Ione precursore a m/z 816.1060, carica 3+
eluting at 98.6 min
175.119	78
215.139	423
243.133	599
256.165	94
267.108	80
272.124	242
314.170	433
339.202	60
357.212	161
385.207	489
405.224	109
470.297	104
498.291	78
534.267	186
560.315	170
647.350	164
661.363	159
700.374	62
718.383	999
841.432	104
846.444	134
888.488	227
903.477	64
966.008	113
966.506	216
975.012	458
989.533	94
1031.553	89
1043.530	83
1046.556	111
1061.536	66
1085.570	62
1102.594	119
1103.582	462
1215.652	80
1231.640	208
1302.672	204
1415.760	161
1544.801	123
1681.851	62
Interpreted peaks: 175.119 (y1 +R), 560.315 (y5), 661.363 (y6 +T), 718.383 (y7 +G), 888.488 (y9 +AV), 989.533 (y10 +T), 1046.556 (y11 +G), 1103.582 (y12 +G), 1231.640 (y13 +Q), 1302.672 (y14 +A), 1415.760 (y15 +L), 1544.801 (y16 +E), 1681.851 (y17 +H), 841.432 (y17²⁺), 975.012 (y20²⁺ +PGI), 1102.594 (y23²⁺ +AAL), 243.133 (b2 +IE), 314.170 (b3 +A), 385.207 (b4 +A), 498.291 (b5 +L), 1031.553 (b10), 700.374 (y7-H2O), 1085.570 (y12-H2O), 966.008 (y20-H2O²⁺), 966.506 (y20-NH3²⁺), 215.139 (a2), 357.212 (a4), 470.297 (a5), 256.165 (internal AAL), 267.108 (internal HE), 272.124 (internal EAA), 339.202 (internal ALPG), 405.224 (internal PGIH), 534.267 (internal PGIHE), 647.350 (internal PGIHEL)
Sequences that fit:
- IEAALPGIHELAQGGTAVGTGLNTR | 0.99
Modified residues: none | Chemical formula: C105H176N32O35 | Precursor mass error: -0.6 ppm | Explained intensity: 95% | Backbone bonds with an ion: 17 of 24 | Protein's organism: Ruegeria pomeroyi | Order taken from the database: I1-E2, P6-I8, A17-V18, G21-T24

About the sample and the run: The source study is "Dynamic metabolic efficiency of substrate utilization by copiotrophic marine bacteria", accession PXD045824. Species in the dataset: Alteromonas macleodii and Ruegeria pomeroyi DSS-3. Enzyme: trypsin. The peptides were measured on Orbitrap Fusion.